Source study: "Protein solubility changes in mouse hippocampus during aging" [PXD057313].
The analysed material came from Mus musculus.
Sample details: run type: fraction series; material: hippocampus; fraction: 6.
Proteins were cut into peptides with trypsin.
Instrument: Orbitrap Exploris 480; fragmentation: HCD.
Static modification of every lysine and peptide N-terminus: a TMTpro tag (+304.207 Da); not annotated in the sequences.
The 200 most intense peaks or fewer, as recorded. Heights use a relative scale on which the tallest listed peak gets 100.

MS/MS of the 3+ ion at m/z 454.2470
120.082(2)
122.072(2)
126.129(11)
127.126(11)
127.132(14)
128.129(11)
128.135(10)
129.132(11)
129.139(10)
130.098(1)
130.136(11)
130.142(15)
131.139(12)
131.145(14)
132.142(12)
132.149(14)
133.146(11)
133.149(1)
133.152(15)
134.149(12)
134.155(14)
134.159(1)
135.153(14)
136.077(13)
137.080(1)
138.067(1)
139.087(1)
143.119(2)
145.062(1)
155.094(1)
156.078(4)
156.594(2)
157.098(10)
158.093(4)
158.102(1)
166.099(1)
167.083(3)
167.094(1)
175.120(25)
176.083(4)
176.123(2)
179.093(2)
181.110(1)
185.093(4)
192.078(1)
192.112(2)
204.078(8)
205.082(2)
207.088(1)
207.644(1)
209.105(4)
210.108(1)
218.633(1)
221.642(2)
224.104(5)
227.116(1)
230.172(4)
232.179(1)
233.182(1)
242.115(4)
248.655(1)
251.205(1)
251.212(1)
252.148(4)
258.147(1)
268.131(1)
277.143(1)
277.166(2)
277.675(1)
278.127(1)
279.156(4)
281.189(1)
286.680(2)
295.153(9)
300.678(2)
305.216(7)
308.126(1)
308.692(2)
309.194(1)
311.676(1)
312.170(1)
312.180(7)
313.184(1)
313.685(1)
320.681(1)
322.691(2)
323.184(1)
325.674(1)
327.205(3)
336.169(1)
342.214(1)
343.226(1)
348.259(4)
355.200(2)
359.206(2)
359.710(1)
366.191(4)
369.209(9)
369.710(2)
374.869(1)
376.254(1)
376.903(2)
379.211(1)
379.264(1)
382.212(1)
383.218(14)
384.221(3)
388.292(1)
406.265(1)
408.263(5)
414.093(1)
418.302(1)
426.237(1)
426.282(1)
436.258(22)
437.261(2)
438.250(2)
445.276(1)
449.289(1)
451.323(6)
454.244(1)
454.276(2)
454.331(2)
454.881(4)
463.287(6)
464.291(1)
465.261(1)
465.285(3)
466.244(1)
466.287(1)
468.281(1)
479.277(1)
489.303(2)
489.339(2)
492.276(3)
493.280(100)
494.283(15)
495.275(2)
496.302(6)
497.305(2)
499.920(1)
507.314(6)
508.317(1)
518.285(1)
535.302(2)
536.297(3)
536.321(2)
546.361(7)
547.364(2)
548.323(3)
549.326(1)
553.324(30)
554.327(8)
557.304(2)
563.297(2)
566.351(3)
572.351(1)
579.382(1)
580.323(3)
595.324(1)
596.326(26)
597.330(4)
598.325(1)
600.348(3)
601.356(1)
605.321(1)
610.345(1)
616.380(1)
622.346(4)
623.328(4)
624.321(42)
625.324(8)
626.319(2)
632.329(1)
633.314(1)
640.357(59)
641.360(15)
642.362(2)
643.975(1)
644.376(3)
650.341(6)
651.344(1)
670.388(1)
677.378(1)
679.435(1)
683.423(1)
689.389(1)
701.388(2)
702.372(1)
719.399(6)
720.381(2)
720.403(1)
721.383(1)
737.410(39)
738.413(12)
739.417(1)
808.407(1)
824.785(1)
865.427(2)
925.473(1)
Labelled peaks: 493.280 (b(2)), 640.357 (y(6)), 624.321 (b(3)), 737.410 (y(7)), 553.324 (y(5)), 596.326 (a(3)), 175.120 (y(1)), 436.258 (b(1)), 494.283 (b(2) isotope), 133.152 (reporter ion), 641.360 (y(6) isotope), 130.142 (reporter ion), 383.218 (y(3)), 131.145 (reporter ion), 135.153 (reporter ion), 132.149 (reporter ion), 127.132 (reporter ion), 134.155 (reporter ion), 131.139 (reporter ion), 134.149 (reporter ion), 132.142 (reporter ion), 738.413 (y(7) isotope), 129.132 (reporter ion), 133.146 (reporter ion), 126.129 (reporter ion), 127.126 (reporter ion), 128.129 (reporter ion), 130.136 (reporter ion), 129.139 (reporter ion), 128.135 (reporter ion), 157.098 (int PS-CO), 369.209 (y(7)++), 295.153 (y(2)-NH3), 554.327 (y(5) isotope), 625.324 (b(3) isotope), 305.216 (tag ion), 312.180 (y(2)), 496.302 (y(4)), 719.399 (y(7)-H2O), 408.263 (a(1)), 224.104 (int PSG-H2O), 622.346 (y(6)-H2O), 623.328 (y(6)-NH3), 597.330 (a(3) isotope), 209.105 (int AH), 185.093 (int PS), 158.093 (y(1)-NH3), 242.115 (int PSG), 366.191 (y(3)-NH3), 465.285 (a(2)), 167.083 (int PS-H2O), 384.221 (y(3) isotope), 536.297 (y(5)-NH3), 437.261 (b(1) isotope), 865.427 (b(6)), 563.297 (int PSGLAH), 176.123 (y(1) isotope), 642.362 (y(6) 2nd isotope), 277.166 (y(5)++), 156.594 (y(2)++), 192.112 (y(3)++), 720.381 (y(7)-NH3), 355.200 (int PSGL), 369.710 (y(7)++ isotope), 497.305 (y(4) isotope), 320.681 (y(6)++), 181.110 (int AH-CO), 379.211 (int GLAH), 454.244 (precursor+++), 133.149 (reporter ion), 426.237 (int PSGLA), 258.147 (int SGL), 808.407 (b(5)), 248.655 (y(4)++), 145.062 (int SG), 466.287 (a(2) isotope), 739.417 (y(7) 2nd isotope), 720.403 (y(7)-H2O isotope), 925.473 (y(9)), 721.383 (y(7)-NH3 isotope), 311.676 (y(6)-H2O++), 312.170 (y(6)-NH3++), 313.184 (y(2) isotope), 210.108 (int AH isotope), 158.102 (int PS-CO isotope), 134.159 (reporter ion), 479.277 (y(4)-NH3)
Suggested sequence: MGMPSGLAHR
Certainty: firm
Mods: only the fixed ones | Mass error: +8.5 ppm | Intensity explained: 79% | Neutral mass: 1359.719 Da